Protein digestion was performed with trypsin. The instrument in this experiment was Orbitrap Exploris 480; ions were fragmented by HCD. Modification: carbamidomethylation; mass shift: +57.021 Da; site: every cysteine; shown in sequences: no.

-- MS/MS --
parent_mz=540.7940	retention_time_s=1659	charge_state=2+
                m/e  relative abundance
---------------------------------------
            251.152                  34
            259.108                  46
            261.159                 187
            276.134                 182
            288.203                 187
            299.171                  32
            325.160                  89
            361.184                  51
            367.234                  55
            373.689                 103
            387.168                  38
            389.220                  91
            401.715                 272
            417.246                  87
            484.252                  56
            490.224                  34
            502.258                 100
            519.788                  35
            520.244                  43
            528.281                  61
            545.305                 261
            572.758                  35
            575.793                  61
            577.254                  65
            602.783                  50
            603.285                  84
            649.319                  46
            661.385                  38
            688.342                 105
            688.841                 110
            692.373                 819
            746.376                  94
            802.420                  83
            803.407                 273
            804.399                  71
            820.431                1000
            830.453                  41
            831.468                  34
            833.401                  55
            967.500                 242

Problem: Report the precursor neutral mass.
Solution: Take the m/z, subtract 1.00728, multiply what remains by 2, and you get 1079.573 Da.

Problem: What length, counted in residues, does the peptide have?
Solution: Its length is 8 residues.

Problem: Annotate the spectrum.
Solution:
| m/z | ion |
|---|---|
| 261.159 | b(2) |
| 276.134 | int(FQ) |
| 288.203 | y(2) |
| 389.220 | b(3) |
| 401.715 | y(6)-H2O++ |
| 417.246 | y(3) |
| 484.252 | y(7)++ |
| 528.281 | y(4)-NH3 |
| 545.305 | y(4) |
| 692.373 | y(5) |
| 802.420 | y(6)-H2O |
| 803.407 | y(6)-NH3 |
| 820.431 | y(6) |
| 967.500 | y(7) |

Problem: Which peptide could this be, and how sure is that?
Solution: LFQFQELR (very high, 99%)

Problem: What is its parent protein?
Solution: General secretory system II protein E, N-terminal domain protein (MXAN_2924, Q1D888), residues 132 to 139.

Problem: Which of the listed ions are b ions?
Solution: b2 and b3.